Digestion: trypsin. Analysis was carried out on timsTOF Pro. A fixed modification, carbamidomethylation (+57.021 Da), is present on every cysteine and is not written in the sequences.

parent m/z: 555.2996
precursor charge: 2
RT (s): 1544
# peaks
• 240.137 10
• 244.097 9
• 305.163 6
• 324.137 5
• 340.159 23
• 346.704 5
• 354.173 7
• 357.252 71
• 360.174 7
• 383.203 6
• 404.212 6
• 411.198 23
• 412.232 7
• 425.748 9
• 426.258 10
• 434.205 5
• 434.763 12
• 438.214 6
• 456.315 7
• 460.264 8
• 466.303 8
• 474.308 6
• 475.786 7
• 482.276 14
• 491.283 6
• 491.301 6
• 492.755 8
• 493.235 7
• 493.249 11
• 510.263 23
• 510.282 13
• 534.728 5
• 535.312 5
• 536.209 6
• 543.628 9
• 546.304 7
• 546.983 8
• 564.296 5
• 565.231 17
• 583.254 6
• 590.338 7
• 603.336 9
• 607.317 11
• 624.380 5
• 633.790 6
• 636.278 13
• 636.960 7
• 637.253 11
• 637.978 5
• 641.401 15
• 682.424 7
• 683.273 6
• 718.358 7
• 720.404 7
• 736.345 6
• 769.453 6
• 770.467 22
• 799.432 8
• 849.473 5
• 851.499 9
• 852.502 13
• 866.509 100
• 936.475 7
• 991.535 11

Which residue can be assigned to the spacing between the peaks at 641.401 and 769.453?
The gap equals 128.052 and corresponds to glutamine (Q), which has a residue mass of 128.059.

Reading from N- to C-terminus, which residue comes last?
Lysine, written K.

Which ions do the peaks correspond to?
357.252,y3 +PIK
456.315,y4 +V
641.401,y6 +NA
769.453,y7 +Q
866.509,y8 +P
244.097,b2 +EN
583.254,b5 +PQN
624.380,y6-NH3
849.473,y8-NH3
482.276,y9-NH3++
565.231,b5-H2O
636.278,b6-H2O
637.253,b6-NH3
546.304,precursor-H2O++
411.198,int PQNA

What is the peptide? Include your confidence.
ENPQNAVPIK
Confidence: 99%

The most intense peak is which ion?
The signal at m/z 866.509 corresponds to y8, namely the last 8 residues (PQNAVPIK), charge 1+.

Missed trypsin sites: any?
None were missed.

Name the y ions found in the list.
y3, y4, y6, y7 and y8.